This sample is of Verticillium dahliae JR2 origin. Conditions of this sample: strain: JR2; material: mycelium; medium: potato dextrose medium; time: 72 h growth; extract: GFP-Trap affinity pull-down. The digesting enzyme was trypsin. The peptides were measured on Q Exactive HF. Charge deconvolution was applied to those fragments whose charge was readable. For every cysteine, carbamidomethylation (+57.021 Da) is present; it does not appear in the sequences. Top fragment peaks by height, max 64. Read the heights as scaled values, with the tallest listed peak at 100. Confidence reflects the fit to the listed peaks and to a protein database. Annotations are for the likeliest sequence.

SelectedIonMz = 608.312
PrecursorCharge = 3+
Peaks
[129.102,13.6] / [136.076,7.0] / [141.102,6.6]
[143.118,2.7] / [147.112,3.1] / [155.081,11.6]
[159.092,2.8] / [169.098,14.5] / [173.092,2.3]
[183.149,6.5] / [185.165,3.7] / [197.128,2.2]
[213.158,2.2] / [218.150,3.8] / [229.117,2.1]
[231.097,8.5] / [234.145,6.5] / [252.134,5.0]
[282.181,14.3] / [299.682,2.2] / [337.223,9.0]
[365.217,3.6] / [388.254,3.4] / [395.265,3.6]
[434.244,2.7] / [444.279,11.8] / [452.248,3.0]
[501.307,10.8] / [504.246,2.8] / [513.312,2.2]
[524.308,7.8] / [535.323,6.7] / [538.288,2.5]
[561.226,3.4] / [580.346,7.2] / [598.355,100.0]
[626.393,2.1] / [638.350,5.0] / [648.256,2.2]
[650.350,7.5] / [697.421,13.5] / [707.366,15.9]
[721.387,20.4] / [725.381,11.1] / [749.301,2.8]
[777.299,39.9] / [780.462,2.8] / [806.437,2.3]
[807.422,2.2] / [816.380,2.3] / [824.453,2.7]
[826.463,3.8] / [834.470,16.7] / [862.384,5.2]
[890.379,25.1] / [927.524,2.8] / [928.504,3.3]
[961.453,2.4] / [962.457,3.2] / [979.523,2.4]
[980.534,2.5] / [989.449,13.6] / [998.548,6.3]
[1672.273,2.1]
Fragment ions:
147.112 → y1
218.150 → y2
388.254 → y4
535.323 → y5
650.350 → y6
721.387 → y7
834.470 → y8
561.226 → b5
648.256 → b6
777.299 → b7
890.379 → b8
989.449 → b9
129.102 → y1-H2O
749.301 → a7
862.384 → a8
961.453 → a9
Proposed sequence: SRDSDSEIVLADFGIAK
Conf.: secure
Mods: none | Intensity explained: 32% | Bonds covered: 11 of 16 | From protein: calcium/calmodulin-dependent protein kinase (BJF96_g4720, A0A2J8FFQ5) | Protein positions: 152-168 | Protein's organism: Verticillium dahliae | Residues the ladder does not order: S1-D5, G14-I15